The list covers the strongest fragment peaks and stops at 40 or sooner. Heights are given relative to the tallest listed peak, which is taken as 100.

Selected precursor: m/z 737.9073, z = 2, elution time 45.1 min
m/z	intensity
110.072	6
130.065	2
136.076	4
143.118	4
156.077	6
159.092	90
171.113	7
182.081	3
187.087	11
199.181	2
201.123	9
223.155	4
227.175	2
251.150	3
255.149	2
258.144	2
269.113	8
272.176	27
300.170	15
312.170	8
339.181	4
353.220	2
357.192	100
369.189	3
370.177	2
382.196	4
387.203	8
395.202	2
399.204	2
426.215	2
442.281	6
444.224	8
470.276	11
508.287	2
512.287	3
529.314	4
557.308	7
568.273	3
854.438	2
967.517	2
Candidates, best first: {"GTVHLIGLLSDGGVH": "85%"}
Elemental formula: C65H107N19O20
Calculated mass: 1473.7940 Da
Share of listed intensity explained: 10%
Bonds covered: 9 of 14
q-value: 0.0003
Stretches of unproven order: G1-V3, L8-D11
Peak assignments: immonium H (110.072), y1 (156.077), y2 (255.149), b3 (258.144), y3 (312.170), y4 (369.189), b4 (395.202), y8++ (399.204), b5 (508.287), y9 (854.438), y10 (967.517)

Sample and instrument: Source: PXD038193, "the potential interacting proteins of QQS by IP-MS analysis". Organism(s): Arabidopsis thaliana. The sample: material: anthers; time: flower stage 12-15; genotype: wild type; extract: anti-FLAG immunoprecipitation. Cleavage enzyme: trypsin. Measured on LTQ (HCD).